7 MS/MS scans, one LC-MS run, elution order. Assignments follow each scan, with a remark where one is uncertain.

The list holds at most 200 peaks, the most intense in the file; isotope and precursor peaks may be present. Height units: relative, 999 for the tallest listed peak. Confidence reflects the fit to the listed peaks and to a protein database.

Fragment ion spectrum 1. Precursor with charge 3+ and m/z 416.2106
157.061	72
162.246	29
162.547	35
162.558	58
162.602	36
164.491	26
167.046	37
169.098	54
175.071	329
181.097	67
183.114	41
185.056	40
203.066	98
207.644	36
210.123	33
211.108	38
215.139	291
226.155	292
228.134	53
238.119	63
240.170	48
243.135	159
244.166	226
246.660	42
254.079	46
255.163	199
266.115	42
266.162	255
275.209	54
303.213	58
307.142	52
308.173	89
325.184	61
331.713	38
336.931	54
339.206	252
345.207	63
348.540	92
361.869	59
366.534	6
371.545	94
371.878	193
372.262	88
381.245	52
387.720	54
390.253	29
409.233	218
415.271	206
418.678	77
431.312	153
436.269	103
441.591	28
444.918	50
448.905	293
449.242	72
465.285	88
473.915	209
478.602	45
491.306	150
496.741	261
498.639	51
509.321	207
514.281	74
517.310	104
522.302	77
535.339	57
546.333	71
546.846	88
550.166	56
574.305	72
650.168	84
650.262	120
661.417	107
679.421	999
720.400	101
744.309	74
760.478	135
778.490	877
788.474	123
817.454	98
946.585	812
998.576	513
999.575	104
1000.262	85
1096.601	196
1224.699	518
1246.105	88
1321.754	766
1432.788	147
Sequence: DSS(+79.97)VVGIHKPK
Chance of being right: 85%
Other candidates: DS(+79.97)SVVGIHKPK (15%)
Precursor mass error: -1.5 ppm | Observed mass: 1245.610 Da
What each peak is under the best match:
y6	679.421
y7	778.490
y9-H3PO4	946.585
a2	175.071
y2-H2O	226.155
y2	244.166
y4	509.321
y4 2+	255.163
y4-H2O	491.306
y10-H3PO4 2+	517.310
internal GIHK	436.269
b2	203.066
internal GIH	308.173
y3	372.262
b2-H2O	185.056

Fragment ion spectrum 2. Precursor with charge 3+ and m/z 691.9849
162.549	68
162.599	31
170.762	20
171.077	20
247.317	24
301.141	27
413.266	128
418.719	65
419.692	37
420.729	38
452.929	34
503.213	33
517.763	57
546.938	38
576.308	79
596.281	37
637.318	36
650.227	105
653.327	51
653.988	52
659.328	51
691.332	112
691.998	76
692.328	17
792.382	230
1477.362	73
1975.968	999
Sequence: ASDQTKS(+79.97)IENKTDSIGSGR
Chance of being right: 50%
Other candidates: AS(+79.97)DQTKSIENKTDSIGSGR (5%); anything else (45%)
Observed mass: 2072.933 Da
What each peak is under the best match:
y8	792.382
y6	576.308
y10 2+	517.763
parent-H3PO4 3+	659.328
b5	503.213

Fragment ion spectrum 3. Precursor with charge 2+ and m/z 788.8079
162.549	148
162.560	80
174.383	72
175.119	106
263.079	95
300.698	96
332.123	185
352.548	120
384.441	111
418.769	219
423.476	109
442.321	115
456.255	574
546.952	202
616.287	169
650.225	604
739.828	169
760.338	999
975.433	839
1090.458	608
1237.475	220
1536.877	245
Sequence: T(+79.97)ASFDSQGSC(+57.02)PSPR
Chance of being right: 45%
Other candidates: TAS(+79.97)FDSQGSC(+57.02)PSPR (45%)
Observed mass: 1575.601 Da
What each peak is under the best match:
y7	760.338
y9	975.433
y10	1090.458
y4	456.255
y5	616.287
y1	175.119

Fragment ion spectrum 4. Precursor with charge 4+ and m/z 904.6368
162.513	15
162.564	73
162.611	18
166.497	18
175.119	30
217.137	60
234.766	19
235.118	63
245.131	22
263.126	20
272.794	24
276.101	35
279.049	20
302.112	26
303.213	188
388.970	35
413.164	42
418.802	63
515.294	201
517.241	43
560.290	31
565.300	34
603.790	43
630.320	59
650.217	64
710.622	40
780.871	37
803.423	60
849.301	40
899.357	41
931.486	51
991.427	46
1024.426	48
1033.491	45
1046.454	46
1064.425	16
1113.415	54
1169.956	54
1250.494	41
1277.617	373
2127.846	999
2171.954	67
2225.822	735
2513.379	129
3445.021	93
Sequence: MLPHAPGVQM(+15.99)QAIPEDAVQEDS(+79.97)GDEEDDPDKR
Chance of being right: 90%
Precursor mass error: +0.1 ppm | Protein match: Histone deacetylase 1 (LOC113119558, A0A6P6RGL8) | Position in protein: 373-404 | Observed mass: 3614.518 Da
What each peak is:
y19-H3PO4	2127.846
y19	2225.822
b12	1277.617
y4	515.294
y2	303.213
internal PH	235.118
a2	217.137
b8	803.423
y5	630.320
y20 2+	1169.956
y19 2+	1113.415
b9	931.486
b11 2+	603.790
internal PEDA	413.164
y14-NH3 2+	849.301
internal QM(+15.99)	276.101
y1	175.119
b2	245.131
y19-H3PO4 2+	1064.425

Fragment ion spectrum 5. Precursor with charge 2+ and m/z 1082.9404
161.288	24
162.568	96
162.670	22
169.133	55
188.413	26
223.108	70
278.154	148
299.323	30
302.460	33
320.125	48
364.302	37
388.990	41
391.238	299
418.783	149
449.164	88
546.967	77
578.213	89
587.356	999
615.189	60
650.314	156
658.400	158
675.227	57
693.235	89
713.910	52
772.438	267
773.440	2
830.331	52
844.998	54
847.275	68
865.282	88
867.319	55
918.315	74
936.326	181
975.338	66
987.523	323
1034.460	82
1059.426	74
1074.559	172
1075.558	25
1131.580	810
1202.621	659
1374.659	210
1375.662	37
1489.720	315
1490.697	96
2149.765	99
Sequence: SYS(+79.97)EEDGDAGSSQNAPVLMK
Chance of being right: 60%
Other candidates: S(+79.97)YSEEDGDAGSSQNAPVLMK (40%)
Protein match: Rabphilin-3A (LOC113051731, A0A6P6KH93) | Position in protein: 194-213 | Observed mass: 2163.866 Da
What each peak is under the best match:
y5	587.356
y11	1131.580
y12	1202.621
y9	987.523
y15	1489.720
y3	391.238
y7	772.438
y14	1374.659
b9-H3PO4	936.326
y10	1074.559
y6	658.400
y13-H2O 2+	650.314
y2	278.154
b6-H3PO4	693.235
b5-H3PO4	578.213
b8-H3PO4	865.282
b4-H3PO4	449.164
a2	223.108
b3-H3PO4	320.125
y14 isotope	1375.662
y10 isotope	1075.558
y7 isotope	773.440

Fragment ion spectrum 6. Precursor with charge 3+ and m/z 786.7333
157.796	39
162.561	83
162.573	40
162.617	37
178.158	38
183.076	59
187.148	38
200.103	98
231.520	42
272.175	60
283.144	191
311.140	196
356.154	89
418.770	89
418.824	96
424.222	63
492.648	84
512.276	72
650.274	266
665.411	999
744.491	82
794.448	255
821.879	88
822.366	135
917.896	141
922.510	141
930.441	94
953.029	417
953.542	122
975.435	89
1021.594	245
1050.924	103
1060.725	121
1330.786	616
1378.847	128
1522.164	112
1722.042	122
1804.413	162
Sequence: AQSS(+79.97)PASATFPIVVQEPPAKPR
Chance of being right: 70%
Other candidates: AQS(+79.97)SPASATFPIVVQEPPAKPR (20%)
Observed mass: 2357.178 Da
What each peak is under the best match:
y6	665.411
y12	1330.786
y18 2+	953.029
y7	794.448
y9	1021.594
y8	922.510
b2	200.103
b10-H3PO4	930.441
b4-H3PO4	356.154
y2	272.175
b2-NH3	183.076

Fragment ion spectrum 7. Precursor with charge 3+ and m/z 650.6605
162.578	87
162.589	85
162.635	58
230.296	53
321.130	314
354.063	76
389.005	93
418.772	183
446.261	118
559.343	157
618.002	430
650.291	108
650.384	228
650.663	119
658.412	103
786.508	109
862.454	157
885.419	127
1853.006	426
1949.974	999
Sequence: KMSTTGDS(+79.97)LYKVLGLEK
Chance of being right: 35%
Other candidates: KMS(+79.97)TTGDSLYKVLGLEK (20%); KMST(+79.97)TGDSLYKVLGLEK (15%); KMSTT(+79.97)GDSLYKVLGLEK (15%)
Protein match: DnaJ homolog subfamily C member 5-like isoform X1 (LOC113088167, A0A6P6NRG0) | Position in protein: 14-30 | Observed mass: 1948.960 Da
What each peak is under the best match:
parent	1949.974
parent-H3PO4 3+	618.002
y5	559.343
y16-H3PO4 2+	862.454
parent 3+	650.663
y4	446.261
y7	786.508
y6	658.412

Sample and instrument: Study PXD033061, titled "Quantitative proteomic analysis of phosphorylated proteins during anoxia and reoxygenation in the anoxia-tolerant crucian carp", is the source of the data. The sample was taken from Carassius carassius. Conditions of this sample: material: brain; extract: phosphopeptides (TiO2 enrichment). The sample was digested using trypsin. Analysis was carried out on Q Exactive.